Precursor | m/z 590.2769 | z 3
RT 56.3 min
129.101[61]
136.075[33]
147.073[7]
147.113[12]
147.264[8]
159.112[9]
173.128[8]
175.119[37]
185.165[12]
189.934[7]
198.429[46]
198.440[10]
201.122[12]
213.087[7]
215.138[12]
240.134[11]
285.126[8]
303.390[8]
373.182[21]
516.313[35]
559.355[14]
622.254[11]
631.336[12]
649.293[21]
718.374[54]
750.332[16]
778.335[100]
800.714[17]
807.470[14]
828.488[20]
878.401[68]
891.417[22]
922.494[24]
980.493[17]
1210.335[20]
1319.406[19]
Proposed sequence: RTDFEELC(+57.02)SDLVER, probability 99%
Precursor mass error: -0.5 ppm | Cleavages seen: 8 of 13 | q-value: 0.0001 | Residues whose order the peaks leave open: R1-D3, F4-E5, L11-E13
What each peak is: {"175.12": "y1", "373.18": "b3", "516.31": "y4", "631.34": "y5", "649.29": "b5", "718.37": "y6", "778.34": "b6", "878.40": "y7", "891.42": "b7"}

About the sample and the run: Organism of origin: Schistosoma mansoni. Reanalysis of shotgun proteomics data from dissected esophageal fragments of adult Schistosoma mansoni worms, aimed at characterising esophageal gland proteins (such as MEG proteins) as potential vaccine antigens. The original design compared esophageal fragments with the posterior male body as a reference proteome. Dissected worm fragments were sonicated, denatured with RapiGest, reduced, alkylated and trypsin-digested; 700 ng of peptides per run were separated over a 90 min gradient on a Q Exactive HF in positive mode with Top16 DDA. Sample conditions: material: esophageal fragment of adult worm; time: adult, 45 days after mouse infection. Cleaved with trypsin. Mass spectrometer used: Q Exactive HF.